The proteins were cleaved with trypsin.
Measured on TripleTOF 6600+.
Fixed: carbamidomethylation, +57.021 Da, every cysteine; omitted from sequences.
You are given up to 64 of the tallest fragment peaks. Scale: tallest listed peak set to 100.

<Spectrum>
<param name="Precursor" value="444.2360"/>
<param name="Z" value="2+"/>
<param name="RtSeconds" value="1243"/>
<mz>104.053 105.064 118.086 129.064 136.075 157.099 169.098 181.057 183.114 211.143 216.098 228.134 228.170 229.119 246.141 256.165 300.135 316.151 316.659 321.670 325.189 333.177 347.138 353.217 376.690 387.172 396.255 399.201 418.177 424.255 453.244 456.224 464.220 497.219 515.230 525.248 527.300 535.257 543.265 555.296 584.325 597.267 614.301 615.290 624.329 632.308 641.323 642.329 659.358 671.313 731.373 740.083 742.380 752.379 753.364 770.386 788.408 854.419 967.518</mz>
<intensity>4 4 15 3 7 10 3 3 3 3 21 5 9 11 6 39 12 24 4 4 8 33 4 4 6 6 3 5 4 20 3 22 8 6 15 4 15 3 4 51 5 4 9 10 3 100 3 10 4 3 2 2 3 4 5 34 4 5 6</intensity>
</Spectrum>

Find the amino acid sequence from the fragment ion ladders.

The precursor sits at m/z 444.2360 with charge 2+, so the neutral mass is 886.457 Da.

In the y series, reading runs from the C-terminus and begins at water plus a proton (19.018):
y1 118.086: +99.068 = V
y2 246.141: +128.055 = Q
y3 333.177: +87.036 = S
y4 464.220: +131.043 = M
y5 535.257: +71.037 = A
y6 632.308: +97.051 = P
y7 731.373: +99.065 = V
Last y ion to whole peptide (MH+): 156.09 = possibly R, or G + V (order not shown)

Starting from a proton (1.007), the b series reads from the N-terminus:
b 157.099: +156.092 = possibly R, or G + V (order not shown)
b 256.165: +99.066 = V
b 353.217: +97.052 = P
b 424.255: +71.038 = A
b 555.296: +131.041 = M
b 642.329: +87.033 = S
b 770.386: +128.057 = Q
From the last b ion to the whole peptide (MH+, less water): 99.07 = V

Reading, N- to C-terminus: <156.092>VPAMSQV (unresolved stretches are given as masses).

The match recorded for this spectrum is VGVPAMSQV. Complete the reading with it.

156.092 = VG (calculated 156.090)
Its calculated mass is 886.458 Da, and the precursor gives 886.457.

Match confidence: secure, 99%
Marked peaks: [(118.086, "y1+"), (246.141, "y2+"), (333.177, "y3+"), (464.220, "y4+"), (535.257, "y5+"), (632.308, "y6+"), (731.373, "y7+"), (157.099, "b2+"), (256.165, "b3+"), (353.217, "b4+"), (424.255, "b5+"), (555.296, "b6+"), (642.329, "b7+"), (770.386, "b8+"), (228.134, "y2-H2O+"), (229.119, "y2-NH3+"), (316.151, "y3-NH3+"), (614.301, "y6-H2O+"), (752.379, "b8-H2O+"), (753.364, "b8-NH3+"), (228.170, "a3+"), (527.300, "a6+"), (169.098, "internal-PA"), (216.098, "internal-SQ"), (300.135, "internal-PAM"), (325.189, "internal-GVPA"), (347.138, "internal-MSQ"), (387.172, "internal-PAMS"), (418.177, "internal-AMSQ"), (515.230, "internal-PAMSQ"), (104.053, "imm(M)")]